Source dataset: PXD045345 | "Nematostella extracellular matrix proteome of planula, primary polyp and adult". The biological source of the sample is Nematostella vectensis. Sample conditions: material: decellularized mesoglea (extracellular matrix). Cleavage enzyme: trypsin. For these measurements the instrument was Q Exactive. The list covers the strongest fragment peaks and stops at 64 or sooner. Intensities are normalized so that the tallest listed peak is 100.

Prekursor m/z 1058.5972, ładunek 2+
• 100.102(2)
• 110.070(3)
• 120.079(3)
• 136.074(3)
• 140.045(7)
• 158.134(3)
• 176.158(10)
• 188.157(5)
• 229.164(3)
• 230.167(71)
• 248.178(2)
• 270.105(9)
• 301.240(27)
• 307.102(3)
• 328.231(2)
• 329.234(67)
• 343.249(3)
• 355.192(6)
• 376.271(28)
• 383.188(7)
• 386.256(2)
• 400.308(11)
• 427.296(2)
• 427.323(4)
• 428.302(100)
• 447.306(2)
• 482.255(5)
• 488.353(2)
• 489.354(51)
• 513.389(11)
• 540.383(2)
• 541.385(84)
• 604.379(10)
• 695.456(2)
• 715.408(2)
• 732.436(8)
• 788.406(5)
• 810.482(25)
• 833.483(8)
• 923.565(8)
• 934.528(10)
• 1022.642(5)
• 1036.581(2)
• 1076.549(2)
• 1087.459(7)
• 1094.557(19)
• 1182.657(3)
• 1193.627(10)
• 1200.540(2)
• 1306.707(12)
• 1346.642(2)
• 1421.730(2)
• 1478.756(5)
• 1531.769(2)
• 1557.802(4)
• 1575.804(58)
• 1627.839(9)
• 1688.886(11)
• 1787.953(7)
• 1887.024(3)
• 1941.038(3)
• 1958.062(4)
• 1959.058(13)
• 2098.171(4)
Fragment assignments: 376.271 is y1 | 489.354 is y2 | 604.379 is y3 | 732.436 is y4 | 833.483 is y5 | 934.528 is y6 | 1094.557 is y7 | 1193.627 is y8 | 1306.707 is y9 | 1421.730 is y10 | 1478.756 is y11 | 1575.804 is y12 | 788.406 is y12++ | 1688.886 is y13 | 1787.953 is y14 | 329.234 is b1 | 428.302 is b2 | 541.385 is b3 | 695.456 is b5 | 810.482 is b6 | 923.565 is b7 | 1182.657 is b9 | 1627.839 is b13 | 715.408 is y4-NH3 | 1076.549 is y7-H2O | 1557.802 is y12-H2O | 301.240 is a1 | 400.308 is a2 | 513.389 is a3 | 270.105 is internal PGD | 383.188 is internal LPGD | 482.255 is internal PGDIV | 230.167 is tag ion
Candidates, best first:
  (+229.16)-VVLPGDIVC(+57.02)TTQDLK(+229.16) (confidence 0.99)
Mods: a TMT 6/10/11-plex tag on the N-terminus, carbamidomethylation on C9 and a TMT 6/10/11-plex tag on K15; Molecular formula: C88[13C]8H164N20[15N]2O28S; Theoretical neutral mass: 2115.2015 Da; Share of listed intensity explained: 86%; Backbone bonds with an ion: 14 of 14; Order not shown by the fragments: none